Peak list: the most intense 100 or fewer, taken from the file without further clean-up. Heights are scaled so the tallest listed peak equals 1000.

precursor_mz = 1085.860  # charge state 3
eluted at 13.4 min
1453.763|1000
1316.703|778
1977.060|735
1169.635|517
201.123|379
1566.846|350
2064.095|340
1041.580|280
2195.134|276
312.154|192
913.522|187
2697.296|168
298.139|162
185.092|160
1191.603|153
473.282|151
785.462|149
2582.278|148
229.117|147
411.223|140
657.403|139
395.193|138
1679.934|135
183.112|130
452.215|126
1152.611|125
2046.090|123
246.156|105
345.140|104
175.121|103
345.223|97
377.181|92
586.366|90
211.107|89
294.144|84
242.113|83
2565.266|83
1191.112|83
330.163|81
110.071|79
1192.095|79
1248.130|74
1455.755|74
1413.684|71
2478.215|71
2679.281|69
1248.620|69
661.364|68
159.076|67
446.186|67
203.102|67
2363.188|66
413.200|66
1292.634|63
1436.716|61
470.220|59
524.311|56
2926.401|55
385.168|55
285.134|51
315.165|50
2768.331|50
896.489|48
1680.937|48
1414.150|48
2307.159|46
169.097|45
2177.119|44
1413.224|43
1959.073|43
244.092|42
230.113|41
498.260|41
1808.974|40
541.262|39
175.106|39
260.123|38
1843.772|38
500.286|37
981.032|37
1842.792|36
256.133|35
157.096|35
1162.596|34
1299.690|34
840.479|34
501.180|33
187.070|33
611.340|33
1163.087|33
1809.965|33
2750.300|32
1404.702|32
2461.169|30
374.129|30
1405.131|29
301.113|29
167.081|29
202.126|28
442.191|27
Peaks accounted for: 175.121 -> y1 +R | 246.156 -> y2 +A | 345.223 -> y3 +V | 473.282 -> y4 +Q | 586.366 -> y5 +L | 657.403 -> y6 +A | 785.462 -> y7 +Q | 913.522 -> y8 +Q | 1041.580 -> y9 +Q | 1169.635 -> y10 +Q | 1316.703 -> y11 +F | 1453.763 -> y12 +H | 1566.846 -> y13 +L | 1679.934 -> y14 +L | 1808.974 -> y15 +E | 1977.060 -> y17 +PA | 2064.095 -> y18 +S | 2195.134 -> y19 +M | 1162.596 -> y20++ +E | 1191.112 -> y21++ +G | 1248.130 -> y22++ +N | 2582.278 -> y23 +S | 2697.296 -> y24 +D | 2768.331 -> y25 +A | 2926.401 -> y27 +TG | 229.117 -> b2 +EV | 330.163 -> b3 +T | 896.489 -> y8-NH3 | 1152.611 -> y10-NH3 | 1299.690 -> y11-NH3 | 2046.090 -> y18-H2O | 2177.119 -> y19-H2O | 2307.159 -> y20-NH3 | 2363.188 -> y21-H2O | 2478.215 -> y22-NH3 | 2565.266 -> y23-NH3 | 2679.281 -> y24-H2O | 2750.300 -> y25-H2O | 211.107 -> b2-H2O | 312.154 -> b3-H2O | 413.200 -> b4-H2O | 470.220 -> b5-H2O | 541.262 -> b6-H2O | 201.123 -> a2 | 157.096 -> SP-CO internal | 159.076 -> TG internal | 167.081 -> SP-H2O internal | 169.097 -> PA internal | 175.106 -> TT-CO internal | 185.092 -> SP internal | 187.070 -> AD internal | 203.102 -> TT internal | 230.113 -> TGA internal | 242.113 -> TTG-H2O internal | 244.092 -> GAD internal | 260.123 -> TTG internal | 285.134 -> HF internal | 298.139 -> PAE internal | 301.113 -> NGE internal | 345.140 -> TGAD internal | 374.129 -> DSNG internal | 385.168 -> SPAE internal | 411.223 -> PAEL internal | 524.311 -> PAELL internal | 661.364 -> PAELLH internal | 110.071 -> immonium H | 202.126 -> a2 isotope | 1680.937 -> y14 isotope | 1809.965 -> y15 isotope
Suggested sequence: EVTTGADSNGEMSPAELLHFQQQQALQVAR
Confidence: confident
Other candidates: n/a
PTMs: none
Formula: C137H219N41O49S
Intensity explained: 83%
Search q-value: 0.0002
Stretches of unproven order: E1-V2, T4-G5, P14-A15

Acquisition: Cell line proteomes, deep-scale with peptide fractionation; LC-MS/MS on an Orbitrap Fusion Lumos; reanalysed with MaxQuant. enzyme=trypsin. The instrument used was Orbitrap Fusion Lumos.